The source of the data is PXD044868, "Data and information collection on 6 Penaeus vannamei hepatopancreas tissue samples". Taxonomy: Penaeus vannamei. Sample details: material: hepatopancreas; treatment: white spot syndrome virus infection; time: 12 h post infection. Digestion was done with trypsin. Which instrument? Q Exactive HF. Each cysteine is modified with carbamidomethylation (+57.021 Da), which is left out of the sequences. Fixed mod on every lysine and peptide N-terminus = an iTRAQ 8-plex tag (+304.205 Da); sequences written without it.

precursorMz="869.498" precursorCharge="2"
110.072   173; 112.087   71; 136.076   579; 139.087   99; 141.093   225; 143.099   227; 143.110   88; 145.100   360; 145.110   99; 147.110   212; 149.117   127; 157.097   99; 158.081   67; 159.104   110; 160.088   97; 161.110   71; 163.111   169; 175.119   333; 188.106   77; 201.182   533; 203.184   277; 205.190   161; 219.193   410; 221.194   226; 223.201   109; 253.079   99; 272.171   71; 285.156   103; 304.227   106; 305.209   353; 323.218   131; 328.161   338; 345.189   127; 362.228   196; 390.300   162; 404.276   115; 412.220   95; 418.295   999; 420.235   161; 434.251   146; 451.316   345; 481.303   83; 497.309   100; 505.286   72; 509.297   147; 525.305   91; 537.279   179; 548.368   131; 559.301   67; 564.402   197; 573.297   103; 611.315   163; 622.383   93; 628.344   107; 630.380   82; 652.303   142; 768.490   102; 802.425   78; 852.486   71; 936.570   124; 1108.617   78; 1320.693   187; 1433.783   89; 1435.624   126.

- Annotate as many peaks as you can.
  b1: 418.295
y1: 451.316
y2: 564.402
y10: 1320.693
a1: 390.300
y6: 936.570
b3: 630.380
b5: 802.425
y8: 1108.617

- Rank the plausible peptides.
  LPDGDLGSDIK
Match confidence: firm, 99%

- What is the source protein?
  Eukaryotic translation initiation factor 5A (C7M84_016357, M9WSX9), residues 117 to 127.